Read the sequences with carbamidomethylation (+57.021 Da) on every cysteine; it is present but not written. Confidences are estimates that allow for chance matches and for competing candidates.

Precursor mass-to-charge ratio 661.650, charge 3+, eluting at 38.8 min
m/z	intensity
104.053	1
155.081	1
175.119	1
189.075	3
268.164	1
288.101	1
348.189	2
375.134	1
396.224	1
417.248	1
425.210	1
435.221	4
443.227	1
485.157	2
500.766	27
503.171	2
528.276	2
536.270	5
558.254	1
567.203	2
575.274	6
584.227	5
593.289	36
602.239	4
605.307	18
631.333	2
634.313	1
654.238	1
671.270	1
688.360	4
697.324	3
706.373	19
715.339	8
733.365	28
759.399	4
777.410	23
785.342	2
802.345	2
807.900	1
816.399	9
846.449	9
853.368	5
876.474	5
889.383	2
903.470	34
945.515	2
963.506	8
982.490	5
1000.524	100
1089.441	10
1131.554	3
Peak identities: immonium M at 104.053; y3 at 348.189; y4 at 435.221; b5-H2O at 485.157; b5 at 503.171; y5 at 536.270; y6-H2O at 575.274; b6-H2O at 584.227; y6 at 593.289; b6 at 602.239; y7-H2O at 688.360; b7-H2O at 697.324; y7 at 706.373; b7 at 715.339; y8-H2O at 759.399; y8 at 777.410; b8-NH3 at 785.342; b8 at 802.345; y9 at 876.474; b9 at 889.383; y10-H2O at 945.515; y10 at 963.506; b11-H2O at 1089.441
Best hit: SEGNDVLSSMSVALGTSNSK [99%]
Modified residues: none | Calculated monoisotopic mass: 1981.9262 Da | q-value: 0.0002 | Protein match: phosphoglycerate dehydrogenase (A6XGS4) | Location: 59-78 | Order not fixed by the main ion series: S1-D5, N18-K20

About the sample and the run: The sample is from Polytomella sp. SAG 198.80. Sample conditions: strain: SAG 198.80; material: cells; medium: HBP medium with butyrate (1 gC/L); time: exponential growth phase. The enzyme used for digestion was trypsin. MS used: Q Exactive HF.